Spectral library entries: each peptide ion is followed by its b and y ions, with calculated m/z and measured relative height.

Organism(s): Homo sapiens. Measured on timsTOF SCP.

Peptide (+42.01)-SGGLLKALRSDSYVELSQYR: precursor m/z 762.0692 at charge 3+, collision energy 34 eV
244.093	59	b3
338.182	69	y2
357.177	84	b4
466.241	40	y3
470.261	100	b5
553.273	69	y4
570.822	66	b11++
614.338	19	b12++
666.357	19	y5
695.870	74	b13++
795.400	31	y6
809.925	37	b15++
843.926	54	y14++
866.467	8	b16++
894.468	30	y7
907.973	25	y15++
964.515	40	y16++

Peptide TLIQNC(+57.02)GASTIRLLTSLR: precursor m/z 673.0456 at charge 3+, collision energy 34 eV
215.139	48	b2
288.203	61	y2
328.223	46	b3
375.235	23	y3
429.780	51	y7++
456.282	75	b4
476.283	49	y4
580.362	59	y10++
589.367	27	y5
615.880	20	y11++
644.391	65	y12++
702.451	43	y6
724.406	54	y13++
781.428	65	y14++
821.951	56	b15++
845.457	100	y15++
901.999	41	y16++

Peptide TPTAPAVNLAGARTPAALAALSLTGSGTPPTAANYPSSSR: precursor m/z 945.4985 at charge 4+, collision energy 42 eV
349.183	51	y3
371.193	43	b4
533.268	88	y5
539.282	35	b6
575.778	52	y11++
610.841	37	b13++
624.304	53	y12++
661.365	26	b14++
696.331	30	y6
745.410	31	b16++
752.394	28	b8
780.928	45	b17++
810.374	15	y7
837.470	61	b18++
872.989	100	b19++
881.411	7	y8
882.432	16	y18++
908.507	59	b20++
952.448	28	y9
965.049	12	b21++
1008.565	33	b22++
1053.496	24	y10
1150.549	29	y11
1247.601	40	y12

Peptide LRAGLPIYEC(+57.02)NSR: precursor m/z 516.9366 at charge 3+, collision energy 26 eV
304.698	87	b6++
361.240	66	b7++
398.251	50	b4
414.669	63	y6++
511.335	84	b5
536.225	69	y4
608.388	73	b6
665.267	28	y5
721.472	12	b7
828.331	100	y6
884.535	63	b8
941.415	23	y7

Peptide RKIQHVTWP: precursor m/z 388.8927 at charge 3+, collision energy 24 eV
302.150	81	y2
332.206	70	b5++
381.740	60	b6++
398.287	100	b3
432.264	40	b7++
526.346	41	b4
663.405	39	b5
762.473	23	b6

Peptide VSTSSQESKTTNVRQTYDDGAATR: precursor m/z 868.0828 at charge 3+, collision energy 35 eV
375.187	70	b4
590.278	92	b6
590.289	46	y6
676.831	100	y12++
784.377	77	y14++
868.380	70	y8
969.427	83	y9

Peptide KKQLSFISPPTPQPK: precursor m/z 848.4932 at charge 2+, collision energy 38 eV
244.166	100	y2
469.277	55	y4
498.340	25	b4
570.325	14	y5
585.372	65	b5
667.377	83	y6
732.440	74	b6
764.430	25	y7
845.524	91	b7
851.462	49	y8
1311.731	11	y12

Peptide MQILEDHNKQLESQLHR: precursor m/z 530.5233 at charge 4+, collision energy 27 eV
260.106	100	b2
312.178	56	y2
553.320	68	y4
640.353	80	y5
769.395	61	y6
817.406	98	y13++
882.479	25	y7

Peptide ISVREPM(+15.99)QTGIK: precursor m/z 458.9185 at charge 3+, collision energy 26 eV
201.123	33	b2
260.197	50	y2
293.171	58	b5++
317.218	63	y3
418.266	26	y4
456.293	42	b4
529.769	43	b9++
538.282	51	y9++
546.325	19	y5
585.336	30	b5
587.816	34	y10++
631.332	100	y11++
682.388	7	b6
790.413	24	y7
829.424	6	b7
919.455	15	y8
1115.551	13	b10

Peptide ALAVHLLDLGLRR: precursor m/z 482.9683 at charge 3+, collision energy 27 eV
256.166	77	b3
307.708	33	y5++
421.764	93	y7++
478.306	57	y8++
501.326	73	y4
546.835	100	y9++
596.370	59	y10++
631.888	54	y11++

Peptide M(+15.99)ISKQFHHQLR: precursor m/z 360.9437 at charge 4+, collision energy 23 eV
277.164	77	y4++
288.203	23	y2
345.693	52	y5++
416.262	100	y3
553.320	56	y4
590.820	37	y9++
690.379	69	y5
888.440	41	b7
965.506	24	y7

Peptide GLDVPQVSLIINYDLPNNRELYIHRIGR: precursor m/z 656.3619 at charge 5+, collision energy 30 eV
286.140	71	b3
345.224	44	y3
385.208	87	b4
514.312	43	y8++
610.320	34	b6
638.385	48	y5
709.388	100	b7
751.469	30	y6
796.420	22	b8
819.453	66	y13++
875.995	51	y14++
914.532	84	y7
1022.588	35	b10
1128.603	41	y18++